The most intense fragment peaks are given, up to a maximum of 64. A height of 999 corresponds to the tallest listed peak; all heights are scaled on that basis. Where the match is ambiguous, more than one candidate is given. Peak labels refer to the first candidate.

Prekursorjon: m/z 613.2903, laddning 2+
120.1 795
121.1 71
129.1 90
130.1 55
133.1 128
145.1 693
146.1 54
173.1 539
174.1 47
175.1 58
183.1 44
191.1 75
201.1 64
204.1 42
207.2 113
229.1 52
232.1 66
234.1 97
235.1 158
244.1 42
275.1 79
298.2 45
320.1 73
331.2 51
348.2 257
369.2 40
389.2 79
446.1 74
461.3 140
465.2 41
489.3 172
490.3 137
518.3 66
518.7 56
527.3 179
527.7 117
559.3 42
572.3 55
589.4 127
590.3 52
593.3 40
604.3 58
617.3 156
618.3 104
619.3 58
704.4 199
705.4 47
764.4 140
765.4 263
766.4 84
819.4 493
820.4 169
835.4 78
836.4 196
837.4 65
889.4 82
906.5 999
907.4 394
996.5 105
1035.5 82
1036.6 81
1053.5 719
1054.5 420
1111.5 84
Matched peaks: 120.1: imm F, 129.1: y1-H2O+, 145.1: a2+, 173.1: b2+, 234.1: y2+, 320.1: b3+, 331.2: y3-NH3+, 348.2: y3+, 389.2: b4-H2O+, 461.3: y4+, 518.3: y9-H2O++, 527.3: y9++, 572.3: y5-NH3+, 589.4: y5+, 590.3: y5+ M+1, 604.3: prec-H2O++, 704.4: y6+, 705.4: y6+ M+1, 765.4: b7+, 766.4: b7+ M+1, 819.4: y7+, 820.4: y7+ M+1, 889.4: y8-NH3+, 906.5: y8+, 907.4: y8+ M+1, 1035.5: y9-H2O+, 1053.5: y9+, 1054.5: y9+ M+1
Leading candidate: TAFSDDQINSK
Estimated probability: 99%
Mods: none | Calculated monoisotopic mass: 1224.5622 Da | Bond coverage: 8 of 10 | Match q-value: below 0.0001 | From protein: Cytidyltransferase-related domain (Nmar_1298, A9A1L5) | Protein positions: 31-41 | Organism: Nitrosopumilus maritimus

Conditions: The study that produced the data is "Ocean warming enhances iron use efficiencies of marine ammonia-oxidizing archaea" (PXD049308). In terms of species, the sample is from Nitrosopumilus maritimus SCM1. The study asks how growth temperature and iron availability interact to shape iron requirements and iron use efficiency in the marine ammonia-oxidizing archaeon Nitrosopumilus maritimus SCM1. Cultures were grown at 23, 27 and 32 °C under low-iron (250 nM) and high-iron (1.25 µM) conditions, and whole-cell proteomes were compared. Protein digestion was performed with trypsin. Mass spectrometer: Orbitrap Fusion. Fragment masses are of low resolution, good to about 0.5 m/z.